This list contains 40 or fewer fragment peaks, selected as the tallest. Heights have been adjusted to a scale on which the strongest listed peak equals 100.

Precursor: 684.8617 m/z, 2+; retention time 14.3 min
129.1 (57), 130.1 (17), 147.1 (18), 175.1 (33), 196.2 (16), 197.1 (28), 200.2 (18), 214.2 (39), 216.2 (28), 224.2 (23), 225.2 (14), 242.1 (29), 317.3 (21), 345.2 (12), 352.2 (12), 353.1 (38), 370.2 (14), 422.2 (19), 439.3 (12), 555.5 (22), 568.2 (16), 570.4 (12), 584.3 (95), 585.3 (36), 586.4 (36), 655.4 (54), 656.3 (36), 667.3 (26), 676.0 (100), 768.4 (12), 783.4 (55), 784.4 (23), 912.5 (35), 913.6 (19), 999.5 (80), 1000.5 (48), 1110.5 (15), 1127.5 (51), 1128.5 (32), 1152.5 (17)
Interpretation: QLQSEQAPAVAAR (probable)
Mods: none | Molecular formula: C57H97N19O20 | Calculated mass: 1367.7157 Da | Mass error: -5.0 ppm | Protein: V-type proton ATPase subunit H (atp6v1h.L, Q5BIX5) | Protein positions: 466-478 | Observed mass: 1367.709 Da | Residues the ladder does not order: Q1-L2, P8-V10
Annotated peaks: 175.1 (y(1)), 317.3 (y(3)), 584.3 (y(6)), 655.4 (y(7)), 783.4 (y(8)), 912.5 (y(9)), 999.5 (y(10)), 1127.5 (y(11)), 242.1 (b(2)), 370.2 (b(3)), 586.4 (b(5)), 1110.5 (y(11)-NH3), 555.5 (y(11)-H2O(2+)), 224.2 (b(2)-H2O), 352.2 (b(3)-H2O), 353.1 (b(3)-NH3), 439.3 (b(4)-H2O), 568.2 (b(5)-H2O), 768.4 (b(7)-NH3), 214.2 (a(2)), 676.0 (precursor-H2O(2+)), 585.3 (y(6) isotope), 784.4 (y(8) isotope), 913.6 (y(9) isotope), 1000.5 (y(10) isotope), 1128.5 (y(11) isotope)

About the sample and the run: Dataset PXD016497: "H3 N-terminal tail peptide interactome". The sample was taken from Xenopus laevis. The sample: material: egg extract; extract: biotinylated H3.3 N-terminal tail peptide pull-down, streptavidin beads. The protein sample was treated with trypsin for digestion. The mass spectrometer used was Orbitrap Fusion, with HCD as the fragmentation method. Expect fragment mass errors of up to 0.5 m/z.